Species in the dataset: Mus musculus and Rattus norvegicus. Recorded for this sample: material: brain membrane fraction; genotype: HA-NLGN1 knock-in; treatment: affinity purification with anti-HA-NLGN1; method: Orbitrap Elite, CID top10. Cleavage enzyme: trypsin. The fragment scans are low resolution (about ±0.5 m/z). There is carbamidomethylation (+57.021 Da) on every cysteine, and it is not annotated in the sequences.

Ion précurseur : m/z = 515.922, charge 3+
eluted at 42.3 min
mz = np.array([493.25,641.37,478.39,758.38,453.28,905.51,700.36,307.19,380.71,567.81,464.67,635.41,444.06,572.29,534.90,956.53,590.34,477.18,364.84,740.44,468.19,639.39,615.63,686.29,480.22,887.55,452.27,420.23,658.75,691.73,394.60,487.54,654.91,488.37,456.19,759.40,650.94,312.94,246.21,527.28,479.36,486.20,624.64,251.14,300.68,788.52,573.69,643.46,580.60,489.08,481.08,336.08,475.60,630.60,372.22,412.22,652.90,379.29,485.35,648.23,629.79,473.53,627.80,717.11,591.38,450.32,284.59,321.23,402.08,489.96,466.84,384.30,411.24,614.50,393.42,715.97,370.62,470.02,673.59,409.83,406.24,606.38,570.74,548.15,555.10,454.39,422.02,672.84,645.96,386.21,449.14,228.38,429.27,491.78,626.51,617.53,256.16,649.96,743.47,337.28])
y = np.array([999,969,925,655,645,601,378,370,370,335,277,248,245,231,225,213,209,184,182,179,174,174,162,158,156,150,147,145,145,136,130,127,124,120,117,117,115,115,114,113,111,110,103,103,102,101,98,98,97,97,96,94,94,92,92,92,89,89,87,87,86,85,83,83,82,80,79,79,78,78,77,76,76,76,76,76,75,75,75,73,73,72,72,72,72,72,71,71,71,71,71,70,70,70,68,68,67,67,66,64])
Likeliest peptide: LHQVYFD(-h2o)APSCVK [possible, 50%] / LHQVYFDAPS(-h2o)CVK [unlikely, 10%]
Peak labels for the leading candidate: y2 = 246.21, y3 = 406.24, y4 = 493.25, y5 = 590.34, y7 = 758.38, y8 = 905.51, y8^2+ = 453.28, y9^2+ = 534.90, y12^2+ = 717.11, b2 = 251.14, b3 = 379.29, b5 = 641.37, b5^2+ = 321.23, b6 = 788.52, b8 = 956.53, b9^2+ = 527.28, b10^2+ = 570.74, b11^2+ = 650.94, b12^2+ = 700.36, y5-H2O = 572.29, a4 = 450.32, b4 or y12^3+ = 478.39, y5 M+1 = 591.38, y7 M+1 = 759.40